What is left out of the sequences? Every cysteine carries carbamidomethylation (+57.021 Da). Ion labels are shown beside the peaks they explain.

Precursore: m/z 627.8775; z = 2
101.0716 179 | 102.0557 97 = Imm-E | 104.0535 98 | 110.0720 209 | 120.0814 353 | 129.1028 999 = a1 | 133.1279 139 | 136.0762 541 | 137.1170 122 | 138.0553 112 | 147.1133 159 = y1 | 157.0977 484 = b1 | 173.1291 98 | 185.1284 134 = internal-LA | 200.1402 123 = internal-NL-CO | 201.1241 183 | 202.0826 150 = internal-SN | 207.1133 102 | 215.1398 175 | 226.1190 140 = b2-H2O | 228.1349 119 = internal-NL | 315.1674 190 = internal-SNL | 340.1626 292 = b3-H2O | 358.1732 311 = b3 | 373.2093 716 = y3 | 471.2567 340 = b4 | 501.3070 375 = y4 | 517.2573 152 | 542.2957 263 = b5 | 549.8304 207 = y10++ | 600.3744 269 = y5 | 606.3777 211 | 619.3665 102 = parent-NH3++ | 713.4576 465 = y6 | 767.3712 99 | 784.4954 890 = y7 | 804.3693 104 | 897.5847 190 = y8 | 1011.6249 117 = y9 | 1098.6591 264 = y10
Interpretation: (carb)-LSNLALVKPEK (almost certain, 99%)
Modified residues: carbamylation on the N-terminus
Chemical formula: C56H99N15O17
Calculated monoisotopic mass: 1253.7343 Da
Precursor error: +4.9 ppm
Bond coverage: 9 of 10
From protein: Programmed cell death protein 5 (PDCD5, O14737)
Order not shown by the fragments: P9-E10

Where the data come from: The sample material stems from Homo sapiens. Recorded for this sample: extract: whole proteome; method: triplex SILAC (light/medium/heavy), basic reversed-phase fractionation, Q Exactive; silac mix: light DMSO, medium lenalidomide 1 uM, heavy lenalidomide 10 uM; fraction: 12. The digesting enzyme was trypsin. Acquired with HCD fragmentation.